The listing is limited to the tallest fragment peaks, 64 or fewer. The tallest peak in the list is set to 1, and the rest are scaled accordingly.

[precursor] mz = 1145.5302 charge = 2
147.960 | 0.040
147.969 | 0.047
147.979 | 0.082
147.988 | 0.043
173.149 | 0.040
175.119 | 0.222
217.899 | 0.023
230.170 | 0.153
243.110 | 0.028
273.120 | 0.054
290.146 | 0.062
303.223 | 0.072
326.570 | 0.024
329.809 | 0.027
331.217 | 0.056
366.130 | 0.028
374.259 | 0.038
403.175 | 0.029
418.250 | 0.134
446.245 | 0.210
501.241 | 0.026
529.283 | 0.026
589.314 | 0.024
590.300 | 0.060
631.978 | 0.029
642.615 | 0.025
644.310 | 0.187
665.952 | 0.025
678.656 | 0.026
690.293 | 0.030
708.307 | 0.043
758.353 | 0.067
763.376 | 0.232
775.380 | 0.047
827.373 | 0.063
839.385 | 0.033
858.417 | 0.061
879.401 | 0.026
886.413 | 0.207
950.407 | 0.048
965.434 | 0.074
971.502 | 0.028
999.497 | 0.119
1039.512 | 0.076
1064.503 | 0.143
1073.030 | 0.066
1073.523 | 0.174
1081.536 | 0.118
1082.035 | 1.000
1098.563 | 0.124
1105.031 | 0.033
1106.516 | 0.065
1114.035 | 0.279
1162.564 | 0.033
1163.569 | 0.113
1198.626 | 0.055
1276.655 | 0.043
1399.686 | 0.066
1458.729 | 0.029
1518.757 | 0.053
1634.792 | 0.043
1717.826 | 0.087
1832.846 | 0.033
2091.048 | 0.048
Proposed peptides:
#1 (tmt)-TDM(ox)DNQIVVSDYVQM(ox)DR (very strong, 99%)
Elemental formula: C91[13C]4H153N24[15N]O36S2; Precursor error: +0.1 ppm; Matched intensity: 48%; Source protein: T-complex protein 1 subunit delta (CCT4, A0A8C0NST9); Precursor neutral mass: 2289.046 Da; Order not shown by the fragments: M3-D4, N5-Q6, I7-V8, V9-D11, Y12-M15
Annotated peaks: 175.12 y1; 290.15 y2; 827.37 y6; 331.22 b1; 446.25 b2; 708.31 b4; 950.41 b6; 1162.56 b8; 273.12 y2-NH3; 501.24 y4-CH4SO; 763.38 y6-CH4SO; 965.43 y8-CH4SO; 1064.50 y9-CH4SO; 1163.57 y10-CH4SO; 1276.66 y11-CH4SO; 1518.76 y13-CH4SO; 529.28 b3-CH4SO; 644.31 b4-CH4SO; 690.29 b4-H2O; 758.35 b5-CH4SO; 886.41 b6-CH4SO; 999.50 b7-CH4SO; 1098.56 b8-CH4SO; 1399.69 b11-CH4SO; 303.22 a1; 418.25 a2; 230.17 tag ion

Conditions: The material is from Canis lupus familiaris. Recorded for this sample: strain: MDCK-II. The enzyme used for digestion was trypsin. For these measurements the instrument was Orbitrap Fusion Lumos.